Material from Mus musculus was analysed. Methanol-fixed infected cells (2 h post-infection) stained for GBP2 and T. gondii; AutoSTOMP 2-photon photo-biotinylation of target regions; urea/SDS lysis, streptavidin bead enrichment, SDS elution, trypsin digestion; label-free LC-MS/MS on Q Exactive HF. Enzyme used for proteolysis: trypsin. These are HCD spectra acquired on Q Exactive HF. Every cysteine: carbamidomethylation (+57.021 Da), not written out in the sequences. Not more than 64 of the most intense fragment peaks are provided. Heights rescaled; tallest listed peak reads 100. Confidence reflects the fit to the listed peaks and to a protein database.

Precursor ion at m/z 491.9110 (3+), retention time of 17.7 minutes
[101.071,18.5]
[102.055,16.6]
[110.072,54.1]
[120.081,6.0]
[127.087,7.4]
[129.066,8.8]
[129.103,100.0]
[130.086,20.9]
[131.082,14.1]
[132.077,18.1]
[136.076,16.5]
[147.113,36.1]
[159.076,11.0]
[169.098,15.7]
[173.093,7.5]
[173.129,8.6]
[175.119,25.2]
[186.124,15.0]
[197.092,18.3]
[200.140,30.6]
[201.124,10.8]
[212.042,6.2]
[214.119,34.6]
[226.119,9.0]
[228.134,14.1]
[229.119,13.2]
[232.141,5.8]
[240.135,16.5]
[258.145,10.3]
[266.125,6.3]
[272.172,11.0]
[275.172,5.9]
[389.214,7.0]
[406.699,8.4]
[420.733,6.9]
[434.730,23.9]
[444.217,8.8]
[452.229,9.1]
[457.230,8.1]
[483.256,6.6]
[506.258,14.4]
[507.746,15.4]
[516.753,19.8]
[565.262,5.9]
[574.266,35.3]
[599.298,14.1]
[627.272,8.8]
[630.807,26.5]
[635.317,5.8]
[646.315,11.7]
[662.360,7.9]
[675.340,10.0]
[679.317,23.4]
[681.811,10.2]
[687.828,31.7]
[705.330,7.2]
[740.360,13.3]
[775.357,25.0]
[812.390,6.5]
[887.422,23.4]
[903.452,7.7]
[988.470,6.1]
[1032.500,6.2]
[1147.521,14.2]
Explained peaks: imm. Q at 101.071 | imm. E at 102.055 | y1-H2O at 129.103 | y1-NH3 at 130.086 | y1 at 147.113 | a2 at 186.124 | b2-NH3 at 197.092 | b2 at 214.119 | y2-NH3 at 258.145 | y2 at 275.172 | y3 at 389.214 | y7(2+) at 452.229 | y8-H2O(2+) at 507.746 | y8(2+) at 516.753 | y9-H2O(2+) at 565.262 | y9(2+) at 574.266 | y10(2+) at 630.807 | y5 at 646.315 | y11-NH3(2+) at 679.317 | y11(2+) at 687.828 | y6 at 775.357 | y7 at 903.452 | y8 at 1032.500 | y9 at 1147.521
Candidate sequences:
#1 VNIDEKEEQNQK	0.99
Modified residues: none
Precursor mass error: +0.3 ppm
Backbone bonds with an ion: 10 of 11
Species: Mus musculus
Precursor neutral mass: 1472.711 Da